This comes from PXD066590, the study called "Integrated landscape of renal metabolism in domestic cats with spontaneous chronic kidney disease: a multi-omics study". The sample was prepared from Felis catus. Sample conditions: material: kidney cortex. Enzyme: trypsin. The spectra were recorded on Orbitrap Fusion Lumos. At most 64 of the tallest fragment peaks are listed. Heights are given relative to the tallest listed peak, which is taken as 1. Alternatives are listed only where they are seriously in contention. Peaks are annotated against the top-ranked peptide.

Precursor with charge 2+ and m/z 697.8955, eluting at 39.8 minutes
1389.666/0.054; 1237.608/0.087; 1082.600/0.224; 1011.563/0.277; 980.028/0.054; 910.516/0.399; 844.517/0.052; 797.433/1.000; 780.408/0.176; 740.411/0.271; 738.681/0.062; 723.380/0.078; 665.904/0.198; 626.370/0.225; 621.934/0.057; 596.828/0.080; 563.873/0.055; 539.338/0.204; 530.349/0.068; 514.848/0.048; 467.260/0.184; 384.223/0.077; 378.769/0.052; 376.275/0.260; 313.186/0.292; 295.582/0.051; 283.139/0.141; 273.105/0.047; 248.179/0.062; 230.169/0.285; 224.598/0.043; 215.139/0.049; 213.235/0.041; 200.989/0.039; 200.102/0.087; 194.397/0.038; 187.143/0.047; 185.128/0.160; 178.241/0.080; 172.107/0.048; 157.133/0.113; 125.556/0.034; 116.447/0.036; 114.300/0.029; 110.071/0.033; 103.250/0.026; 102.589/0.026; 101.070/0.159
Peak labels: 376.28 y1 +K[TMT6plex], 539.34 y2 +Y, 626.37 y3 +S, 740.41 y4 +N, 797.43 y5 +G, 910.52 y6 +I, 1011.56 y7 +T, 1082.60 y8 +A, 185.13 b2 +AL, 313.19 b3 +Q, 384.22 b4 +A, 723.38 y4-NH3, 780.41 y5-NH3, 596.83 y9-H2O++, 467.26 b5-H2O, 157.13 a2, 172.11 int. QA-CO, 187.14 int. TI-CO, 200.10 int. QA, 215.14 int. TI, 101.07 Imm-Q, 230.17 whole tag
Proposed sequence: ALQATIGNSYK[TMT6plex]
Est. probability: 0.99
Modified residues: a TMT 6/10/11-plex tag on K11 | Molecular formula: C59[13C]4H104N15[15N]O19 | Calculated monoisotopic mass: 1393.7768 Da | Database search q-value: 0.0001 | Source protein: Lysosome-associated membrane glycoprotein 1 (LAMP1, A0ABI8A9Y9) | Location: 347-357 | Protein's organism: Felis catus | Order not fixed by the main ion series: A1-L2